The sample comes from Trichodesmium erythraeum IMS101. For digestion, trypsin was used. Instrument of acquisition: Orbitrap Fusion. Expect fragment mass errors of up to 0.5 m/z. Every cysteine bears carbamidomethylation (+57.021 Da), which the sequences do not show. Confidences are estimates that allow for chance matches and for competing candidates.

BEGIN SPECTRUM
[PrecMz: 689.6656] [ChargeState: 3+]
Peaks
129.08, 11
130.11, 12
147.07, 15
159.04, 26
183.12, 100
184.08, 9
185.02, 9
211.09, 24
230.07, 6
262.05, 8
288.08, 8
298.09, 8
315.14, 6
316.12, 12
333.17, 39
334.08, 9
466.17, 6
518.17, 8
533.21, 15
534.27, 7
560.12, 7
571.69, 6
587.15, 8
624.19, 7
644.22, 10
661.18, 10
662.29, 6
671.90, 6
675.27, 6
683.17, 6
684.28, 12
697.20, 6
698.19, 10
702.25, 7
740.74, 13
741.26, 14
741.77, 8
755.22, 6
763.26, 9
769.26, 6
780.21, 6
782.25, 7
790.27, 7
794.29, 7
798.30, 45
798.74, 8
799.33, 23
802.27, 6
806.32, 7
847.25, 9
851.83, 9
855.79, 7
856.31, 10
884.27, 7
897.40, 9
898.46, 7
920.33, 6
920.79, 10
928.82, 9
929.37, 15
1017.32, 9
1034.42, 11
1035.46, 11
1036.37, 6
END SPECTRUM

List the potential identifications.
1) PIFNDNGSGMHVHQSIWK: 99%

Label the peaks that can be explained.
y1-H2O+ at 129.08, y1+ at 147.07, imm(W) at 159.04, a2+ at 183.12, b2+ at 211.09, y2-H2O+ at 315.14, y2-NH3+ at 316.12, y2+ at 333.17, y4+ at 533.21, y4+ M+1 at 534.27, b5+ at 587.15, y5-NH3+ at 644.22, y5+ at 661.18, y13++ at 740.74, y6+ at 798.30, y14++ at 798.74, b15-H2O++ at 802.27, y15++ at 855.79, b9-H2O+ at 884.27, y7+ at 897.40, y7+ M+1 at 898.46, y16++ at 929.37, y8+ at 1034.42

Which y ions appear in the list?
y1, y2, y4, y5, y6, y7, y8, y13, y14, y15 and y16.